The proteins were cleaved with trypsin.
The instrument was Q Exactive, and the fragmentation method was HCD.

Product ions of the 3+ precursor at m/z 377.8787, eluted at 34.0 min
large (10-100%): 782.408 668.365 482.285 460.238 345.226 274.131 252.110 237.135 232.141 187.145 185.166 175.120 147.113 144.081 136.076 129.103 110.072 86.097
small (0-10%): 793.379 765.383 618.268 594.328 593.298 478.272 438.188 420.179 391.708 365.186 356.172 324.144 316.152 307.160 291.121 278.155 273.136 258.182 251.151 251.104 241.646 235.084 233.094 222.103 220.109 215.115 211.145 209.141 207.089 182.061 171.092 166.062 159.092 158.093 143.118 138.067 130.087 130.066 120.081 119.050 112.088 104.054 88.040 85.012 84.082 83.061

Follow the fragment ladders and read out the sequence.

Given a precursor m/z of 377.8787 and a charge of 3+, the neutral mass equals 1130.614 Da.

y ladder as read from the C-terminus, with water plus a proton (19.018) as the base:
y1 175.120: +156.102 = R
y2 232.141: +57.021 = G
y3 345.226: +113.085 = L/I
y4 482.285: +137.059 = H
y5 668.365: +186.080 = W
y6 782.408: +114.043 = N
Intact peptide (MH+) less the final y ion: 349.21 = a gap (residues unknown)

Putting the steps together: [349.21]NWHLGR. This is not a full sequence. L stands for leucine or isoleucine, which have the same mass.

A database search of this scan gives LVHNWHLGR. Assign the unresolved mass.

The gap of 349.21 is LVH, calculated 349.211.
The whole peptide comes to 1130.610 Da, against 1130.614 measured.

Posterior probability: 0.99
Peak identities: 175.120 = y1, 232.141 = y2, 345.226 = y3, 482.285 = y4, 241.646 = y4^2, 668.365 = y5, 782.408 = y6, 391.708 = y6^2, 460.238 = y7^2, 307.160 = y7^3, 158.093 = y1-17, 215.115 = y2-17, 765.383 = y6-17, 185.166 = a2, 209.141 = int(VH-28), 237.135 = int(VH), 251.151 = int(HL), 252.110 = int(HN), 324.144 = int(WH), 438.188 = int(HNW), 86.097 = immonium L/I, 110.072 = immonium H, 112.088 = immonium R-17, 159.092 = immonium W